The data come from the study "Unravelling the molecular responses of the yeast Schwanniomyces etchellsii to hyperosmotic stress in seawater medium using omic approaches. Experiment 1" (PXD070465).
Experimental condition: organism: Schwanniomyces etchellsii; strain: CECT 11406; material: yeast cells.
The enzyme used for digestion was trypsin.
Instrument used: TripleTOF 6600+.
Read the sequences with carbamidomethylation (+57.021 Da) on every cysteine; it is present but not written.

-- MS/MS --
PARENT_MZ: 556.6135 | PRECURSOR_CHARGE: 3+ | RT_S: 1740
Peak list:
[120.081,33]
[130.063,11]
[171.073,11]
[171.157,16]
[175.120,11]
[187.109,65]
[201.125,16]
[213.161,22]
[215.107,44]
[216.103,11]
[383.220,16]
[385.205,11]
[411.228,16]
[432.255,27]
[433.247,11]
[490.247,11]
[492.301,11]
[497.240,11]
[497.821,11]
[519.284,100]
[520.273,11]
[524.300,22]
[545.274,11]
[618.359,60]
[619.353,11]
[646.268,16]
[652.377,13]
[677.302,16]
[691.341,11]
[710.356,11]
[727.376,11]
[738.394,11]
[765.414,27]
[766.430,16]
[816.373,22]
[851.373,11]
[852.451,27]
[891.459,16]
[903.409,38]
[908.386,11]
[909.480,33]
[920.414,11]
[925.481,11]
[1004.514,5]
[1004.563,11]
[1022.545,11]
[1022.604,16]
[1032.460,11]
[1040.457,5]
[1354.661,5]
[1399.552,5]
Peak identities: 175.120 -> y1; 432.255 -> y4; 519.284 -> y5; 618.359 -> y6; 765.414 -> y7; 383.220 -> y7²⁺; 852.451 -> y8; 909.480 -> y9; 1022.545 -> y10; 727.376 -> y14²⁺; 215.107 -> b2; 646.268 -> b6; 816.373 -> b8; 903.409 -> b9; 891.459 -> y9-H2O; 1004.563 -> y10-H2O; 1032.460 -> b10-H2O; 187.109 -> a2; 120.081 -> immonium F
Top hit: DVDSTQLGSFVSSVAR
Match probability: 0.99
Theoretical neutral mass: 1666.8162 Da; Matched intensity: 60%; Bonds covered: 9 of 15; Measured neutral mass: 1666.819 Da